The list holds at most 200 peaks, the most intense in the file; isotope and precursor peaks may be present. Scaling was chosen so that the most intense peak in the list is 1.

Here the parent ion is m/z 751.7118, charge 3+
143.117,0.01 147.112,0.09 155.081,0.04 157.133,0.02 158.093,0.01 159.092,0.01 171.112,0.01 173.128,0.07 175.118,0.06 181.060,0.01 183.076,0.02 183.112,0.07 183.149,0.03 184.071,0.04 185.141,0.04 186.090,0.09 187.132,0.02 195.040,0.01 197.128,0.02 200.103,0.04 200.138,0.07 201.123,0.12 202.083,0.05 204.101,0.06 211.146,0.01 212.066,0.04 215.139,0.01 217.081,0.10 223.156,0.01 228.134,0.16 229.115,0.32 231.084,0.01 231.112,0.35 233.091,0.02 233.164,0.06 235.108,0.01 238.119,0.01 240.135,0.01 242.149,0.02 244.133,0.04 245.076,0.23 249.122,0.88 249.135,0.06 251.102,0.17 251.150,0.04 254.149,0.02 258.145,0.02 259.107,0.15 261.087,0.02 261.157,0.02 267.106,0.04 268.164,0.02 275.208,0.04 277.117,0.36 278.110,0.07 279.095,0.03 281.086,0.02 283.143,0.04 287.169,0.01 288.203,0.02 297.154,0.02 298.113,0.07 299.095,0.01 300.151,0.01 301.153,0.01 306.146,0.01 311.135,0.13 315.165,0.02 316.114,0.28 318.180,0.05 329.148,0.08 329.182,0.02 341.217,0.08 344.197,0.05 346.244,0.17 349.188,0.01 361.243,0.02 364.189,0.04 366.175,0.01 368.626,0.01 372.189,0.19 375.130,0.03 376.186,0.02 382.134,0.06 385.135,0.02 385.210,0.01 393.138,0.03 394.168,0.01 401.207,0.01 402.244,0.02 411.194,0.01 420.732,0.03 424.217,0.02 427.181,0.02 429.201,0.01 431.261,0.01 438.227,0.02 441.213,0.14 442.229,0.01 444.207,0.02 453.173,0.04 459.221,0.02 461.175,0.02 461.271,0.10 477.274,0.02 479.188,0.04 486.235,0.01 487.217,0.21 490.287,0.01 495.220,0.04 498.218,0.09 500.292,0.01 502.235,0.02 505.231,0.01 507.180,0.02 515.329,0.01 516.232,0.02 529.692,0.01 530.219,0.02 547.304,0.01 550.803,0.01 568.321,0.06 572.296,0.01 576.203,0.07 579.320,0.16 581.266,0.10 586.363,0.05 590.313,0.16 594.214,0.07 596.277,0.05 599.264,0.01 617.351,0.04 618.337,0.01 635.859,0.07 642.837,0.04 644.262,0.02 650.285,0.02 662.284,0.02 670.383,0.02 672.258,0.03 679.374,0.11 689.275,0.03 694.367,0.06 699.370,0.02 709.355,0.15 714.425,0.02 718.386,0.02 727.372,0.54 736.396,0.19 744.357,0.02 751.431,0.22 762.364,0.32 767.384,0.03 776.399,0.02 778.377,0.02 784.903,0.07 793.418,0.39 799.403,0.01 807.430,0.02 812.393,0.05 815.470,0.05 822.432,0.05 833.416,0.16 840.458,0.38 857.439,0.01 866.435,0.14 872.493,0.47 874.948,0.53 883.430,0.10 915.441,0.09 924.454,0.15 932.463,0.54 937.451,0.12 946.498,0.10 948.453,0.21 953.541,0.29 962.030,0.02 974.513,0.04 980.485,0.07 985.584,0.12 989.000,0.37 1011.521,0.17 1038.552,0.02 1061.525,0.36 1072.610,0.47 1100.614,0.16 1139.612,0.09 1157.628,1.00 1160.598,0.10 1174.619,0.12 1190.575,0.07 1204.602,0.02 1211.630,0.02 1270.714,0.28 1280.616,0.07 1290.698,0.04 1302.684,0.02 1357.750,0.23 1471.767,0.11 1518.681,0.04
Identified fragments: 147.112 is y1 +K; 275.208 is y2 +K; 346.244 is y3 +A; 461.271 is y4 +D; 590.313 is y5 +E; 727.372 is y6 +H; 364.189 is y6++; 840.458 is y7 +I; 420.732 is y7++; 953.541 is y8 +I; 477.274 is y8++; 1100.614 is y9 +F; 550.803 is y9++; 1157.628 is y10 +G; 579.320 is y10++; 1270.714 is y11 +I; 635.859 is y11++; 1357.750 is y12 +S; 679.374 is y12++; 736.396 is y13++ +N; 793.418 is y14++ +N; 874.948 is y15++ +Y; 932.463 is y16++ +D; 989.000 is y17++ +L; 277.117 is b2 +EF; 505.231 is b4 +LD; 572.296 is y5-H2O; 709.355 is y6-H2O; 1139.612 is y10-H2O; 784.903 is y14-NH3++; 866.435 is y15-NH3++; 980.485 is y17-NH3++; 259.107 is b2-H2O; 372.189 is b3-H2O; 487.217 is b4-H2O; 650.285 is b5-H2O; 249.122 is a2; 143.117 is internal-IG-CO; 171.112 is internal-IG; 173.128 is internal-SI-CO; 183.112 is internal-SI-H2O; 184.071 is internal-NS-H2O; 200.138 is internal-AK; 201.123 is internal-SI; 202.083 is internal-NS; 217.081 is internal-ED-CO; 223.156 is internal-IH-CO; 233.164 is internal-FL-CO; 240.135 is internal-SIG-H2O; 245.076 is internal-ED; 251.102 is internal-DY-CO; 251.150 is internal-IH; 258.145 is internal-SIG; 261.157 is internal-FL; 267.106 is internal-HE; 278.110 is internal-YN; 279.095 is internal-DY; 297.154 is internal-NSI-H2O; 315.165 is internal-NSI; 316.114 is internal-EDA; 318.180 is internal-IGF; 376.186 is internal-FLD; 382.134 is internal-HED; 393.138 is internal-DYN; 431.261 is internal-IGFI; 444.207 is internal-EDAK; 453.173 is internal-HEDA; 479.188 is internal-YNNS; 495.220 is internal-IHED; 507.180 is internal-DYNN
Leading candidate: EFLDYNNSIGFIIHEDAKK
Reliability: 0.99
Modifications: none; Formula: C103H153N25O32; Theoretical neutral mass: 2252.1113 Da; Precursor error: +1.0 ppm; Share of listed intensity explained: 57%; Bonds covered: 17 of 18

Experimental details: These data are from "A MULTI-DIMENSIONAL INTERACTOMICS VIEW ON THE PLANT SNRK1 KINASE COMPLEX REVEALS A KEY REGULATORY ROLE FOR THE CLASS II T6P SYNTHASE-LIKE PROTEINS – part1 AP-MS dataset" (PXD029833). The sample material stems from Arabidopsis thaliana. The peptides result from digestion with trypsin.